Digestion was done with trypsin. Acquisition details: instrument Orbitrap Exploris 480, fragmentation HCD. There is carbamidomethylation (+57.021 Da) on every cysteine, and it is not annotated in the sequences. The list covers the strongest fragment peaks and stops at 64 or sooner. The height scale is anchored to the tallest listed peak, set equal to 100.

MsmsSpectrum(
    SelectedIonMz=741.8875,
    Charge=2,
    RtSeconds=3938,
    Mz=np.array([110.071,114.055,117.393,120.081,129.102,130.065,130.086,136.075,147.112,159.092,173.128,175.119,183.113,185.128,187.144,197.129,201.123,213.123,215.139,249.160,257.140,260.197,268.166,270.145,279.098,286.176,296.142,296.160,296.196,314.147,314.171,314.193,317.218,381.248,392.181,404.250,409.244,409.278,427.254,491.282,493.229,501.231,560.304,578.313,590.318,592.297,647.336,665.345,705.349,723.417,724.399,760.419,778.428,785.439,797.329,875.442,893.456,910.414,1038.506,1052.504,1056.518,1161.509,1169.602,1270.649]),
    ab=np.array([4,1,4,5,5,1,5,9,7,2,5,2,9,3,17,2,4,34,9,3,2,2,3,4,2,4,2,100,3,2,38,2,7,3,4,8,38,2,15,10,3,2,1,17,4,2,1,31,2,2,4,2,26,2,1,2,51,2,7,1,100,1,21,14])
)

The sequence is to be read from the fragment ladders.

The neutral mass of the precursor (m/z 741.8875, 2+) is 1481.760 Da.

y ladder as read from the C-terminus, with water plus a proton (19.018) as the base:
y1 147.112: +128.094 = K
y2 260.197: +113.085 = L/I
y3 317.218: +57.021 = G
y4 404.250: +87.032 = S
y5 491.282: +87.032 = S
y6 578.313: +87.031 = S
y7 665.345: +87.032 = S
y8 778.428: +113.083 = L/I
y9 893.456: +115.028 = D
y10 1056.518: +163.062 = Y
y11 1169.602: +113.084 = L/I
y12 1270.649: +101.047 = T
Step from the last y ion to MH+: 212.12 = residues not identified by this step

Series: b; read from: N-terminus; start: a proton (1.007):
b1 114.055: +113.048 = A with the terminal +42.01
b2 213.123: +99.068 = V
b3 314.171: +101.048 = T
b4 427.254: +113.083 = L/I
b5 590.318: +163.064 = Y
b6 705.349: +115.031 = D

The peptide that matches is (ac)-AVTLYDLSSSSGLK, with a calculated mass of 1481.761 Da. The steps do not tell L from I, so the letters chosen there are not shown by the ladders.

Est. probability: 99%
Peak assignments:
y10: 1056.518
b3-18: 296.160
y9: 893.456
b4-18: 409.244
b3: 314.171
b2: 213.123
y7: 665.345
y8: 778.428
y11: 1169.602
int. TL-28: 187.144
y6: 578.313
b4: 427.254
y12: 1270.649
y5: 491.282
int. VT-18: 183.113
int. TL: 215.139
immonium Y: 136.075
y4: 404.250
y10-18: 1038.506
y3: 317.218
y1: 147.112
y1-17: 130.086
y1-18: 129.102
int. VT-28: 173.128
a3: 286.176
int. VT: 201.123
b5: 590.318
int. LYD: 392.181
int. TLYD: 493.229
a2: 185.128
int. YD: 279.098
y2: 260.197
y8-18: 760.419
int. TL-18: 197.129
y9-18: 875.442
b6: 705.349
y7-18: 647.336
y6-18: 560.304
b1: 114.055